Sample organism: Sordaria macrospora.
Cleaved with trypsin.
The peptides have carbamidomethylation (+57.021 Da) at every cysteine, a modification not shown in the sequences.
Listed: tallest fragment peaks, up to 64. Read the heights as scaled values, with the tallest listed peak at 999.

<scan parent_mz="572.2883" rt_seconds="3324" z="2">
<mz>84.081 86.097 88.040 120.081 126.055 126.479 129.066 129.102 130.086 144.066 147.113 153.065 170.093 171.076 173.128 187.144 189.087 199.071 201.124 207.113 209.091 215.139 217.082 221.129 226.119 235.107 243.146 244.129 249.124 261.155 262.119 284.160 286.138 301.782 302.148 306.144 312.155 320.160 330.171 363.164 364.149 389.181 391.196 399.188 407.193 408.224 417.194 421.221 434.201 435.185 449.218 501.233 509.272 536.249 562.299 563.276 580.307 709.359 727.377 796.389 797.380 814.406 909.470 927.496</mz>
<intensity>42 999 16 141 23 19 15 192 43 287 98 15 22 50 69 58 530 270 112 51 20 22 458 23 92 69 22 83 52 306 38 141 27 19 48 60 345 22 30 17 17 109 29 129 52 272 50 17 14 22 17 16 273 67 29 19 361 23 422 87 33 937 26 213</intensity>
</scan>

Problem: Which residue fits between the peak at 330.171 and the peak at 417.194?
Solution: The two peaks differ by 87.023; this matches serine (S), residue mass 87.032.

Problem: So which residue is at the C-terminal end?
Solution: K, that is, lysine.

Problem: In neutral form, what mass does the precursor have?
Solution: Neutral mass = 2 × (m/z − 1.00728) = 1142.562 Da.

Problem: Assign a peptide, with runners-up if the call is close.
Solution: DTLSFATFNK
Posterior probability: 0.99
Alternatives: nothing close

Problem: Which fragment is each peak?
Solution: 84.081 [imm K-NH3], 86.097 [imm L/I], 88.040 [a1], 120.081 [imm F], 129.102 [y1-H2O], 130.086 [y1-NH3], 147.113 [y1], 173.128 [int(LS-CO)], 187.144 [int(TL-CO)], 189.087 [a2], 199.071 [b2-H2O], 201.124 [int(LS)], 207.113 [int(SF-CO)], 215.139 [int(TL)], 217.082 [b2], 221.129 [int(TF-CO)], 235.107 [int(SF)], 243.146 [y2-H2O], 244.129 [y2-NH3], 249.124 [int(TF)], 261.155 [y2], 262.119 [int(FN)], 302.148 [int(FAT-H2O)], 306.144 [int(SFA)], 312.155 [b3-H2O], 320.160 [int(FAT)], 330.171 [b3], 363.164 [int(TFN)], 391.196 [y3-NH3], 399.188 [b4-H2O], 407.193 [int(SFAT)], 408.224 [y3], 417.194 [b4], 434.201 [int(ATFN)], 509.272 [y4], 562.299 [y5-H2O], 563.276 [parent-H2O 2+], 580.307 [y5], 709.359 [y6-H2O], 727.377 [y6], 796.389 [y7-H2O], 797.380 [y7-NH3], 814.406 [y7], 909.470 [y8-H2O], 927.496 [y8]

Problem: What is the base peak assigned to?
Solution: m/z 86.097 is labelled imm L/I, which refers to the immonium ion of leucine or isoleucine.

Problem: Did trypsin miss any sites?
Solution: No.

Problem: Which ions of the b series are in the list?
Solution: b2, b3 and b4.